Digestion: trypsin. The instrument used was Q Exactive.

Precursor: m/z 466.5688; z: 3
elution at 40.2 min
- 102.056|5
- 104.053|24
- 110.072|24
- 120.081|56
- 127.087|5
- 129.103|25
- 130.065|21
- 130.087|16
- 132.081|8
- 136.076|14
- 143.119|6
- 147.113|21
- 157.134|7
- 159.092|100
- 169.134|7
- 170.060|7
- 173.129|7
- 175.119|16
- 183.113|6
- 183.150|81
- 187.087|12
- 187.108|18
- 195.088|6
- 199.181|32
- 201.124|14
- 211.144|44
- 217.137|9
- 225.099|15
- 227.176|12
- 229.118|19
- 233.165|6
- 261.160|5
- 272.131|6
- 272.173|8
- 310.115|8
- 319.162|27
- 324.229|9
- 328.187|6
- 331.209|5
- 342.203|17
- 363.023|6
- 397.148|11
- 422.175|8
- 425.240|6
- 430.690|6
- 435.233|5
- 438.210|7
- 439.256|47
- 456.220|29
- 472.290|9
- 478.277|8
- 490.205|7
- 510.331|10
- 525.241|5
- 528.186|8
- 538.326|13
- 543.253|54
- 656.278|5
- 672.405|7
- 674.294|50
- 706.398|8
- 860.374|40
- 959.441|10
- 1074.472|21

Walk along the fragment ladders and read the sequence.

Precursor m/z = 466.5688, charge = 3+, neutral mass = 1396.685 Da.

We read the y series from the C-terminus, starting from water plus a proton (19.018):
y1 147.113: +128.095 = K
y3 319.162: +172.049 = possibly D + G
y4 456.220: +137.058 = H
y5 543.253: +87.033 = S
y6 674.294: +131.041 = M
y7 860.374: +186.080 = W
y8 959.441: +99.067 = V
y9 1074.472: +115.031 = D
MH+ exceeds the last y ion by 323.22, corresponding to a gap (residues unknown)

b series read N-terminus first; origin at a proton (1.007):
b2 211.144: +210.137 = possibly L/I + P
b3 324.229: +113.085 = L/I
b4 439.256: +115.027 = D
b5 538.326: +99.070 = V

These singly charged ions give only part of the sequence: [210.137]LDVWMSH[172.049]K. Each L may be isoleucine.

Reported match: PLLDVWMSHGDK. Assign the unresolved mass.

210.137: PL, 210.137 by calculation
172.049: GD, 172.048 by calculation
Whole peptide: calculated 1396.681 Da, measured 1396.685.

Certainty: very strong, 99%
Assignments: [(159.092, "immonium W"), (183.150, "a2"), (543.253, "y5"), (674.294, "y6"), (439.256, "b4"), (211.144, "b2"), (860.374, "y7"), (199.181, "int. LL-28"), (456.220, "y4"), (319.162, "y3"), (129.103, "y1-18"), (110.072, "immonium H"), (104.053, "immonium M"), (147.113, "y1"), (1074.472, "y9"), (229.118, "int. LD"), (342.203, "int. LLD"), (130.087, "y1-17"), (225.099, "int. SH"), (201.124, "int. LD-28"), (538.326, "b5"), (227.176, "int. LL"), (397.148, "int. SHGD"), (510.331, "a5"), (959.441, "y8"), (324.229, "b3"), (310.115, "int. HGD"), (706.398, "b6-18"), (422.175, "y7-17^2"), (438.210, "y4-18"), (328.187, "int. LDV"), (430.690, "y7^2"), (195.088, "int. HG"), (272.131, "y5^2"), (656.278, "y6-18"), (525.241, "y5-18")]